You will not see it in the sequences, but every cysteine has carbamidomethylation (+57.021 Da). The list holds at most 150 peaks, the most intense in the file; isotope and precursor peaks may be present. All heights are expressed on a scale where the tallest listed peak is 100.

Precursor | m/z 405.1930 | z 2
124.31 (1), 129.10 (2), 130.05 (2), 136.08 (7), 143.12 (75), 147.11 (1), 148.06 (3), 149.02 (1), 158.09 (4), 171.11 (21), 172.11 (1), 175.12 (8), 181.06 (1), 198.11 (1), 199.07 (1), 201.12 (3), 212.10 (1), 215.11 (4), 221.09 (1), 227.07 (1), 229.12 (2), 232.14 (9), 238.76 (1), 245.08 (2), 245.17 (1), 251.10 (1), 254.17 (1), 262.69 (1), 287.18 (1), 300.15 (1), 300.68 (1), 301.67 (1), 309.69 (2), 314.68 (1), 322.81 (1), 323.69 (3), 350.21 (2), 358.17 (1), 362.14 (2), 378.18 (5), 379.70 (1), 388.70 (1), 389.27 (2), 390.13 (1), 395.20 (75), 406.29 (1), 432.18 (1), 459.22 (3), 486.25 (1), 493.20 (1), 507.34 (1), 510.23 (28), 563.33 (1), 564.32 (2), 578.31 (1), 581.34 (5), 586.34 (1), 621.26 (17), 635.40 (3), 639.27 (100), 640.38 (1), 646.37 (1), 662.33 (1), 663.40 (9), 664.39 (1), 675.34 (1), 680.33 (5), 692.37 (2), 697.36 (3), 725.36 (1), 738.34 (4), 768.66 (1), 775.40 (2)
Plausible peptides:
#1 AVEDYGR (99%)
Modified residues: none; Mass error: -0.1 ppm; Explained intensity: 83%; Cleavages seen: 6 of 6; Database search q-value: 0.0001; Neutral mass: 808.371 Da; Order not shown by the fragments: none
Matched peaks: 175.12 y1, 232.14 y2, 395.20 y3, 510.23 y4, 639.27 y5, 738.34 y6, 171.11 b2, 300.15 b3, 158.09 y1-NH3, 215.11 y2-NH3, 378.18 y3-NH3, 493.20 y4-NH3, 621.26 y5-H2O, 143.12 a2, 201.12 int VE-CO, 221.09 int YG, 227.07 int ED-H2O, 229.12 int VE, 245.08 int ED, 136.08 imm(Y)

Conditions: The protein sample was treated with trypsin for digestion. What were the spectra measured on? Q Exactive.